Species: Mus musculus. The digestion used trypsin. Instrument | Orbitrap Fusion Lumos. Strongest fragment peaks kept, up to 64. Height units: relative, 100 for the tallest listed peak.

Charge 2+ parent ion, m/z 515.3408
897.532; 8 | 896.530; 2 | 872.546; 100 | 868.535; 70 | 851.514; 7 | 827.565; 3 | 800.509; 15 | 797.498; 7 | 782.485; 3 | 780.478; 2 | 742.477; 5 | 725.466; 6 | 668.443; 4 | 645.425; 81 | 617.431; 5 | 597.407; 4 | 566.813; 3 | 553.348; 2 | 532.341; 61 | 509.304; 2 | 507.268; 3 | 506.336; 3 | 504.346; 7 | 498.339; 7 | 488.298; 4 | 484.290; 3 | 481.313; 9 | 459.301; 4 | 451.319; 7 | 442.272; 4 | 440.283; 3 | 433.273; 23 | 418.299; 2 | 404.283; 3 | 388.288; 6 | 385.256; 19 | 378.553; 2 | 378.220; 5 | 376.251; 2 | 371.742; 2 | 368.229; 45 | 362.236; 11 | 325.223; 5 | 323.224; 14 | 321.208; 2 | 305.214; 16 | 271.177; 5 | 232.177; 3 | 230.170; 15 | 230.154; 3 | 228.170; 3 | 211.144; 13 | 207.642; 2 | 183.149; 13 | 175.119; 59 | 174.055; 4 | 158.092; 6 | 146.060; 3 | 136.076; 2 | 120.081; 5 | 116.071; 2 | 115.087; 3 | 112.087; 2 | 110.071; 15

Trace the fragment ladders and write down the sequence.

For the precursor at m/z 515.3408 in charge state 2+, the neutral mass is 1028.667 Da.

Beginning at water plus a proton (19.018), read the y ions from the C-terminus:
y1 175.119: +156.101 = R
y3 385.256: +210.137 = a gap that fits L/I + P (order open)
y4 498.339: +113.083 = L/I
y5 597.407: +99.068 = V
y6 668.443: +71.036 = A
Delta mass, final y ion to intact peptide (MH+): 361.23 = G with the terminal +304.21

The b-ion series, read from the N-terminus, with a start of 1.007 (one proton):
b1 362.236: +361.229 = G with the terminal +304.21
b2 433.273: +71.037 = A
b3 532.341: +99.068 = V
b4 645.425: +113.084 = L/I
b5 742.477: +97.052 = P
From the last b ion up to MH+ less water: 269.19 = a gap that fits L/I + R (order open)

Between the cleavages of b 742.477 and y 175.119, by the precursor mass: 113.09 = L/I

It matches [TMTpro]-GAVLPIR, which is 1028.667 Da by calculation. The ladders do not distinguish L from I.

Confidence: almost certain, 99%
Assigned peaks: 112.087: imm. R-NH3, 158.092: y1-NH3, 175.119: y1, 183.149: int. LP-CO, 211.144: int. LP, 271.177: y2-NH3, 305.214: tag ion, 362.236: b1, 368.229: y3-NH3, 385.256: y3, 433.273: b2, 481.313: y4-NH3, 498.339: y4, 504.346: a3, 506.336: precursor-H2O++, 532.341: b3, 597.407: y5, 617.431: a4, 645.425: b4, 668.443: y6, 742.477: b5